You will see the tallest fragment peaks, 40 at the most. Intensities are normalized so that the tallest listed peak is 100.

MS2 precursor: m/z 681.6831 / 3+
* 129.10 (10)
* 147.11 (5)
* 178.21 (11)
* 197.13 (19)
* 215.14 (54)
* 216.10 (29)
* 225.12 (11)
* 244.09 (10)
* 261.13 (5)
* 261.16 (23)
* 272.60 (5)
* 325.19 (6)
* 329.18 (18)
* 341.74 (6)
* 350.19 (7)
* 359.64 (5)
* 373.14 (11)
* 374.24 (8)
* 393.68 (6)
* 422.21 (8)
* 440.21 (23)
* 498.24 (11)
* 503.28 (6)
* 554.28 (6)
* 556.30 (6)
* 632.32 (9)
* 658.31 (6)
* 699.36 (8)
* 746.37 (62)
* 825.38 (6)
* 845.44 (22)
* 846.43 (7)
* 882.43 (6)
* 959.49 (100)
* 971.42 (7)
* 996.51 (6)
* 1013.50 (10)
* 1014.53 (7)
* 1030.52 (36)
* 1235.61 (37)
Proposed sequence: EISQLQSNLANVNEEINK (confidence 99%)
Modifications: none; Calculated mass: 2042.0280 Da; Mass error: -0.3 ppm; Bond coverage: 10 of 17; From protein: CAP-Gly domain-containing linker protein 1-like isoform X1 (LOC113491690, A0A7E5V8H7); Taxon: Trichoplusia ni; Order taken from the database: E1-Q6, S7-L9
Fragment matches: y1-18 (129.10) | y1 (147.11) | a2 (215.14) | internal SQ (216.10) | b2-18 (225.12) | internal NE (244.09) | y2 (261.16) | internal ISQ (329.18) | internal NEE (373.14) | y3 (374.24) | b4-18 (440.21) | y4 (503.28) | b5-17 (554.28) | y5 (632.32) | b6 (699.36) | y6 (746.37) | y7 (845.44) | b8-18 (882.43) | y8 (959.49) | b9-17 (996.51) | y9-17 (1013.50) | y9 (1030.52)

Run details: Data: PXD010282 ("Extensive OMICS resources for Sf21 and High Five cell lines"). The study's record names Spodoptera frugiperda and Trichoplusia ni. Recorded for this sample: strain: High Five; material: cells; extract: tryptic peptides, high pH reversed-phase prefractionated; method: MaxQuant Andromeda peak list, HCD FTMS. Protein cleavage by trypsin. Where isotope peaks gave a fragment's charge, it was converted to its singly charged m/z.